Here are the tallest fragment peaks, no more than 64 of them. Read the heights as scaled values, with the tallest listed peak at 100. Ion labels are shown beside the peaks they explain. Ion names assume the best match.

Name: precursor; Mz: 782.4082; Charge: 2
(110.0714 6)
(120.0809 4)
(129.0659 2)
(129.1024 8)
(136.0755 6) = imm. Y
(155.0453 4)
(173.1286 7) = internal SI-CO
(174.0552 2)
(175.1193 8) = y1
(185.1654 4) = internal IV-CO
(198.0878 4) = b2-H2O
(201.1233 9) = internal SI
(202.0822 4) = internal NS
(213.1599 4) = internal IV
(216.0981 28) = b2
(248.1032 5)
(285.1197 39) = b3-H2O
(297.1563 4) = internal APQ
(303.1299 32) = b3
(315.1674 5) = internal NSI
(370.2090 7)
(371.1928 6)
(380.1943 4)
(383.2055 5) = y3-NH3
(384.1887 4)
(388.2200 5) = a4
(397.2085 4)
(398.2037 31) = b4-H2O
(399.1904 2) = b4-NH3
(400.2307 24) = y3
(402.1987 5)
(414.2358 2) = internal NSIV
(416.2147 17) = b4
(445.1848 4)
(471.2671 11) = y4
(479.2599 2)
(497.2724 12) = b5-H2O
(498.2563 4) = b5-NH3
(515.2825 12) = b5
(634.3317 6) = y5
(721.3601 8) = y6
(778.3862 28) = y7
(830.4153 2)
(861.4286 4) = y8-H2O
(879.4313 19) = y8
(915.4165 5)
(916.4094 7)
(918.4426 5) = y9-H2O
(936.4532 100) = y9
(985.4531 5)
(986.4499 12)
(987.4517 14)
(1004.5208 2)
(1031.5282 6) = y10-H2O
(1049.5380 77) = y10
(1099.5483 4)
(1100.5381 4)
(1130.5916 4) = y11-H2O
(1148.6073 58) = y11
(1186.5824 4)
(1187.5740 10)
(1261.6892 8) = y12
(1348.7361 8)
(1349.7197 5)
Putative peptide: TNSIVLGTGSYAPQR
Estimated probability: 0.99
PTMs: none | Chemical formula: C67H110N20O23 | Calculated monoisotopic mass: 1562.8053 Da | Protein match: Beta-ketoacyl-[acyl-carrier-protein] synthase III (fabH, A0ABX6EJK7) | Residues: 2-16 | Precursor neutral mass: 1562.802 Da | Residues the ladder does not order: T1-N2, P13-Q14

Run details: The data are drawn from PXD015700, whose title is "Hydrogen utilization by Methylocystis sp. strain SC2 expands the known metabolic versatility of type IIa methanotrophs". Species of origin: Methylocystis hydrogenophila. Digestion: trypsin. MS used: Q Exactive.